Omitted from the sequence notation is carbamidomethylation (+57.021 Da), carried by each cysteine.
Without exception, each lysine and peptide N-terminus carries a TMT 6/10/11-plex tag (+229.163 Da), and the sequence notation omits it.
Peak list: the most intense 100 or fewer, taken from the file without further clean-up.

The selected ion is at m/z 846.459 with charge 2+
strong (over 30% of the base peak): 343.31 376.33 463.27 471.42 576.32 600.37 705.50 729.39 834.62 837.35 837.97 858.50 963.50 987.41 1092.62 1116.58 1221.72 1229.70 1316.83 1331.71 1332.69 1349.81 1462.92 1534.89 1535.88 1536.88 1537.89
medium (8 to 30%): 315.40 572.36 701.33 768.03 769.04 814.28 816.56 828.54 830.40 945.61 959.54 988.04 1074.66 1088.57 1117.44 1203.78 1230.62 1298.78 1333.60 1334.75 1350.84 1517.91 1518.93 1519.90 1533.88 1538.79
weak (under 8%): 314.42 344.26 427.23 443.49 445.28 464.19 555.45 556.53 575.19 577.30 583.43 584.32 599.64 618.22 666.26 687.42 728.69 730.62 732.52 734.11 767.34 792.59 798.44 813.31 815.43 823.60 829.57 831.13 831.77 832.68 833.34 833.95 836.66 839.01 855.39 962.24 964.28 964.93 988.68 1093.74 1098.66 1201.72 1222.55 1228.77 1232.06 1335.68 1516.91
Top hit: IQEEEEEISK
Conf.: confident, 99%
Other contenders: none
Theoretical neutral mass: 1690.9031 Da
Explained intensity: 65%
Cleavages seen: 9 of 9
Protein match: 5'-3' exoribonuclease 2 (PAPYR_5818, A0ABQ8UNX3)
Species: Paratrimastix pyriformis
Observed mass: 1690.903 Da
Residues the ladder does not order: none
Ion assignments:
- 376.33: y1 +K
- 463.27: y2 +S
- 576.32: y3 +I
- 705.50: y4 +E
- 834.62: y5 +E
- 963.50: y6 +E
- 1092.62: y7 +E
- 1221.72: y8 +E
- 1349.81: y9 +Q
- 343.31: b1 +I
- 471.42: b2 +Q
- 600.37: b3 +E
- 729.39: b4 +E
- 858.50: b5 +E
- 987.41: b6 +E
- 1116.58: b7 +E
- 1229.70: b8 +I
- 1316.83: b9 +S
- 445.28: y2-H2O
- 687.42: y4-H2O
- 816.56: y5-H2O
- 945.61: y6-H2O
- 1074.66: y7-H2O
- 1203.78: y8-H2O
- 583.43: b3-NH3
- 1098.66: b7-H2O
- 1298.78: b9-H2O
- 315.40: a1
- 443.49: a2
- 572.36: a3
- 701.33: a4
- 830.40: a5
- 959.54: a6
- 1088.57: a7
- 1201.72: a8
- 837.35: precursor-H2O++
- 464.19: y2 iso1
- 577.30: y3 iso1
- 1093.74: y7 iso1
- 1117.44: b7 iso1
- 1222.55: y8 iso1
- 1230.62: b8 iso1
- 1350.84: y9 iso1

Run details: Organism: Paratrimastix pyriformis. Conditions of this sample: material: cells; tmt channels: differential centrifugation subcellular fractions (LOPIT). Cleavage enzyme: trypsin. Recorded with CID fragmentation (instrument: Orbitrap Fusion). Fragment tolerance: 0.5 m/z.